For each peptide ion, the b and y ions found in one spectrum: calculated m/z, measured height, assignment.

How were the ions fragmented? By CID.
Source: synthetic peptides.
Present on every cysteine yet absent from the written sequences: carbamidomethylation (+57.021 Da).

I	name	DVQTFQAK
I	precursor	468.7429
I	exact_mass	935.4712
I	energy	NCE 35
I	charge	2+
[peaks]
picco 147.113 int. 2 "y1"
picco 215.103 int. 42 "b2"
picco 218.150 int. 10 "y2"
picco 247.142 int. 2 "y4++"
picco 343.161 int. 24 "b3"
picco 346.208 int. 11 "y3"
picco 361.695 int. 87 "y6++"
picco 411.229 int. 6 "y7++"
picco 444.209 int. 16 "b4"
picco 493.277 int. 25 "y4"
picco 591.277 int. 8 "b5"
picco 594.325 int. 70 "y5"
picco 719.336 int. 5 "b6"
picco 722.383 int. 100 "y6"
picco 790.373 int. 6 "b7"

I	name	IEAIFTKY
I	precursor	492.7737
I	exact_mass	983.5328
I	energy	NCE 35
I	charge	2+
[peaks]
picco 182.081 int. 23 "y1"
picco 243.134 int. 48 "b2"
picco 310.176 int. 7 "y2"
picco 314.171 int. 22 "b3"
picco 371.710 int. 2 "y6++"
picco 402.237 int. 12 "b7++"
picco 411.224 int. 13 "y3"
picco 427.255 int. 20 "b4"
picco 436.232 int. 2 "y7++"
picco 558.292 int. 45 "y4"
picco 574.324 int. 6 "b5"
picco 671.376 int. 19 "y5"
picco 675.371 int. 8 "b6"
picco 742.413 int. 100 "y6"
picco 803.466 int. 43 "b7"
picco 871.456 int. 8 "y7"

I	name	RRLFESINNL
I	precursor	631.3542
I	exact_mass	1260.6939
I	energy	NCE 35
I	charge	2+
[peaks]
picco 246.145 int. 11 "y2"
picco 313.210 int. 18 "b2"
picco 351.706 int. 61 "b5++"
picco 360.188 int. 16 "y3"
picco 395.222 int. 26 "b6++"
picco 426.294 int. 7 "b3"
picco 451.764 int. 25 "b7++"
picco 473.272 int. 5 "y4"
picco 508.785 int. 100 "b8++"
picco 553.304 int. 5 "y9++"
picco 560.304 int. 15 "y5"
picco 573.362 int. 33 "b4"
picco 689.346 int. 3 "y6"
picco 702.405 int. 74 "b5"
picco 789.437 int. 3 "b6"
picco 836.415 int. 7 "y7"
picco 902.521 int. 13 "b7"
picco 949.499 int. 3 "y8"
picco 1016.564 int. 8 "b8"
picco 1105.600 int. 11 "y9"
picco 1130.607 int. 2 "b9"

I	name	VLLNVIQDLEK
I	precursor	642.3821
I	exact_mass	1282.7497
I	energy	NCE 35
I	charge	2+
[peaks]
picco 213.160 int. 12 "b2"
picco 276.155 int. 7 "y2"
picco 326.244 int. 8 "b3"
picco 389.239 int. 4 "y3"
picco 422.742 int. 7 "y7++"
picco 440.287 int. 14 "b4"
picco 504.266 int. 23 "y4"
picco 536.306 int. 42 "y9++"
picco 539.355 int. 39 "b5"
picco 592.848 int. 11 "y10++"
picco 632.325 int. 42 "y5"
picco 652.439 int. 7 "b6"
picco 745.409 int. 100 "y6"
picco 780.498 int. 11 "b7"
picco 844.477 int. 22 "y7"
picco 895.525 int. 8 "b8"
picco 958.520 int. 57 "y8"
picco 1008.609 int. 12 "b9"
picco 1071.604 int. 56 "y9"
picco 1137.651 int. 12 "b10"
picco 1184.688 int. 2 "y10"

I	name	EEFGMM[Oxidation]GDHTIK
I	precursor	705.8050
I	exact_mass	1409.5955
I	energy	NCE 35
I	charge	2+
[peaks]
picco 361.245 int. 7 "y3"
picco 498.303 int. 11 "y4"
picco 503.228 int. 11 "y9++"
picco 576.762 int. 100 "y10++"
picco 594.223 int. 4 "b5"
picco 632.752 int. 7 "b11++"
picco 641.284 int. 7 "y11++"
picco 670.352 int. 19 "y6"
picco 817.387 int. 19 "y7"
picco 913.307 int. 4 "b8"
picco 948.428 int. 7 "y8"
picco 1005.449 int. 19 "y9"
picco 1050.366 int. 4 "b9"
picco 1151.413 int. 4 "b10"
picco 1152.518 int. 11 "y10"
picco 1264.497 int. 11 "b11"

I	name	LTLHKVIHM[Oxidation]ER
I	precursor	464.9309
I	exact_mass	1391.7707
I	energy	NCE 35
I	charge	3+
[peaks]
picco 152.584 int. 3 "y2++"
picco 175.119 int. 3 "y1"
picco 215.139 int. 11 "b2"
picco 294.632 int. 7 "y4++"
picco 304.162 int. 3 "y2"
picco 346.726 int. 3 "b6++"
picco 351.174 int. 4 "y5++"
picco 400.708 int. 8 "y6++"
picco 403.268 int. 8 "b7++"
picco 451.197 int. 8 "y3"
picco 471.798 int. 3 "b8++"
picco 533.285 int. 60 "y8++"
picco 588.256 int. 12 "y4"
picco 589.827 int. 100 "y9++"
picco 593.377 int. 3 "b5"
picco 609.837 int. 7 "b10++"
picco 640.351 int. 39 "y10++"
picco 692.445 int. 3 "b6"
picco 701.340 int. 7 "y5"
picco 800.408 int. 7 "y6"
picco 805.529 int. 3 "b7"
picco 928.503 int. 3 "y7"

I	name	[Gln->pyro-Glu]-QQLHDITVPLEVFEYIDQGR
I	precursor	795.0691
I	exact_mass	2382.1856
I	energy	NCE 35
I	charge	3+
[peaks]
picco 232.140 int. 2 "y2"
picco 245.624 int. 1 "b4++"
picco 294.659 int. 1 "y5++"
picco 360.199 int. 15 "y3"
picco 376.190 int. 2 "y6++"
picco 410.203 int. 1 "b7++"
picco 459.738 int. 3 "b8++"
picco 475.226 int. 38 "y4"
picco 490.241 int. 2 "b4"
picco 508.264 int. 3 "b9++"
picco 514.246 int. 5 "y8++"
picco 563.780 int. 3 "y9++"
picco 564.806 int. 2 "b10++"
picco 588.310 int. 25 "y5"
picco 605.268 int. 2 "b5"
picco 628.301 int. 2 "y10++"
picco 629.327 int. 9 "b11++"
picco 678.862 int. 16 "b12++"
picco 684.843 int. 3 "y11++"
picco 718.352 int. 8 "b6"
picco 733.370 int. 44 "y12++"
picco 751.373 int. 38 "y6"
picco 752.396 int. 29 "b13++"
picco 782.904 int. 8 "y13++"
picco 816.917 int. 11 "b14++"
picco 819.400 int. 5 "b7"
picco 833.428 int. 2 "y14++"
picco 880.416 int. 26 "y7"
picco 889.970 int. 2 "y15++"
picco 898.449 int. 27 "b15++"
picco 918.468 int. 100 "b8"
picco 947.483 int. 2 "y16++"
picco 954.991 int. 26 "b16++"
picco 1012.504 int. 3 "b17++"
picco 1015.521 int. 3 "b9"
picco 1027.484 int. 23 "y8"
picco 1072.555 int. 4 "y18++"
picco 1076.533 int. 4 "b18++"
picco 1105.044 int. 6 "b19++"
picco 1126.553 int. 5 "y9"
picco 1128.605 int. 5 "b10"
picco 1257.647 int. 10 "b11"
picco 1356.716 int. 9 "b12"
picco 1465.732 int. 1 "y12"
picco 1503.784 int. 1 "b13"
picco 1632.827 int. 1 "b14"

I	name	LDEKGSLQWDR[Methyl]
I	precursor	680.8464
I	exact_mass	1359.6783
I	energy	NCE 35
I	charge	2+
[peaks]
picco 229.118 int. 3 "b2"
picco 304.162 int. 3 "y2"
picco 315.658 int. 2 "b6++"
picco 358.161 int. 8 "b3"
picco 366.195 int. 3 "y5++"
picco 372.200 int. 1 "b7++"
picco 436.230 int. 2 "b8++"
picco 438.222 int. 1 "y7++"
picco 486.256 int. 5 "b4"
picco 490.241 int. 14 "y3"
picco 502.270 int. 25 "y8++"
picco 529.269 int. 2 "b9++"
picco 543.277 int. 3 "b5"
picco 566.791 int. 100 "y9++"
picco 618.299 int. 21 "y4"
picco 624.304 int. 16 "y10++"
picco 630.309 int. 7 "b6"
picco 731.383 int. 9 "y5"
picco 743.393 int. 5 "b7"
picco 818.416 int. 12 "y6"
picco 871.452 int. 5 "b8"
picco 875.437 int. 76 "y7"
picco 1003.532 int. 7 "y8"
picco 1057.531 int. 3 "b9"
picco 1172.558 int. 13 "b10"

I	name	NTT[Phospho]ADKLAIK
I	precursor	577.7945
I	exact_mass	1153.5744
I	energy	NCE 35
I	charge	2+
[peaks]
picco 216.098 int. 21 "b2"
picco 260.197 int. 25 "y2"
picco 286.710 int. 5 "y5++"
picco 331.234 int. 26 "y3"
picco 344.224 int. 16 "y6++"
picco 356.139 int. 7 "b6++"
picco 379.742 int. 11 "y7++"
picco 397.112 int. 35 "b3"
picco 412.681 int. 25 "b7++"
picco 444.318 int. 38 "y4"
picco 448.200 int. 16 "b8++"
picco 468.149 int. 20 "b4"
picco 470.249 int. 41 "y8++"
picco 504.742 int. 17 "b9++"
picco 520.773 int. 100 "y9++"
picco 572.413 int. 34 "y5"
picco 583.176 int. 7 "b5"
picco 687.440 int. 43 "y6"
picco 711.271 int. 10 "b6"
picco 758.477 int. 88 "y7"
picco 824.355 int. 18 "b7"
picco 895.392 int. 29 "b8"
picco 939.491 int. 24 "y8"
picco 1008.476 int. 58 "b9"
picco 1040.539 int. 1 "y9"

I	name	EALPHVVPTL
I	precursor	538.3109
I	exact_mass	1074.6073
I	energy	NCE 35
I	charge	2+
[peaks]
picco 201.087 int. 15 "b2"
picco 233.150 int. 4 "y2"
picco 314.171 int. 3 "b3"
picco 330.202 int. 100 "y3"
picco 422.240 int. 2 "b8++"
picco 429.271 int. 7 "y4"
picco 438.271 int. 2 "y8++"
picco 472.764 int. 13 "b9++"
picco 473.790 int. 4 "y9++"
picco 647.351 int. 7 "b6"
picco 746.420 int. 69 "b7"
picco 762.451 int. 9 "y7"
picco 843.472 int. 1 "b8"
picco 875.535 int. 3 "y8"
picco 944.520 int. 4 "b9"